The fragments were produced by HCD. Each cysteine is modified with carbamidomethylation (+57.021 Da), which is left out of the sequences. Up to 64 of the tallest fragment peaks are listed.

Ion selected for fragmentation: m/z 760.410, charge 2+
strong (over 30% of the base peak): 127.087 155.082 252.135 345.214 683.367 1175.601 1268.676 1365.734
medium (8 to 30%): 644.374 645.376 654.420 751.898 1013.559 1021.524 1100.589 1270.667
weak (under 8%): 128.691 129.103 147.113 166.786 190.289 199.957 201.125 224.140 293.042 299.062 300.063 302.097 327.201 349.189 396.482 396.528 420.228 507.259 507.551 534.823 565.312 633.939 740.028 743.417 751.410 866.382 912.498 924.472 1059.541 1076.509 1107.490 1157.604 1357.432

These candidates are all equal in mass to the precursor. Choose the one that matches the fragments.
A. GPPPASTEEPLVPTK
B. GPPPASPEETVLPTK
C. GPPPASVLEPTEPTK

A; GPPPASTEEPLVPTK. Matched b and y ions stand at 16 for A, 13 for B and 13 for C.

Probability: 99%
Assignments: 127.087 = a2+, 129.103 = y1-H2O+, 147.113 = y1+, 155.082 = b2+, 224.140 = a3+, 252.135 = b3+, 327.201 = y3-H2O+, 345.214 = y3+, 349.189 = b4+, 420.228 = b5+, 507.259 = b6+, 654.420 = y6+, 683.367 = y13++, 751.410 = precursor-H2O++, 751.898 = precursor-NH3++, 866.382 = b9+, 912.498 = y8+, 1013.559 = y9+, 1100.589 = y10+, 1175.601 = b12+, 1268.676 = y12+, 1365.734 = y13+